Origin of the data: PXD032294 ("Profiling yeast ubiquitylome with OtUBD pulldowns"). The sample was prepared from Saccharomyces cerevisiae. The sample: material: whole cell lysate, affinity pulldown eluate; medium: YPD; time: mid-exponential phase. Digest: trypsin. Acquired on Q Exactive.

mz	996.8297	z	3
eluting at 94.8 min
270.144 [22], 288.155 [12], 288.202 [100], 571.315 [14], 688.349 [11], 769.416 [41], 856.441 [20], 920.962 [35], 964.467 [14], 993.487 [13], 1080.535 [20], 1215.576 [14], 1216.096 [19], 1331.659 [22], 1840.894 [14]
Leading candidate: LSSLSASTSNISPSTSSTSISHSPTPAN[Deamidated]LR, probability 90%
Monoisotopic mass: 2987.4684 Da
Backbone bonds with an ion: 9 of 29
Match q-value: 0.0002
Protein match: Protein LDB19 (LDB19, Q12502)
Position in protein: 102-131
Species: Saccharomyces cerevisiae
Stretches of unproven order: L1-S3, L4-A6, S7-I11, P13-I20, S21-H22, P24-T25, P26-N28, L29-R30
Fragment matches:
270.144 [22] <b3-H2O>, 288.155 [12] <b3>, 288.202 [100] <y2>, 571.315 [14] <y5>, 688.349 [11] <?>, 769.416 [41] <y7>, 856.441 [20] <y8>, 920.962 [35] <y18^2>, 964.467 [14] <y19^2>, 993.487 [13] <?>, 1080.535 [20] <y10>, 1215.576 [14] <y24^2>, 1216.096 [19] <?>, 1331.659 [22] <?>, 1840.894 [14] <y18>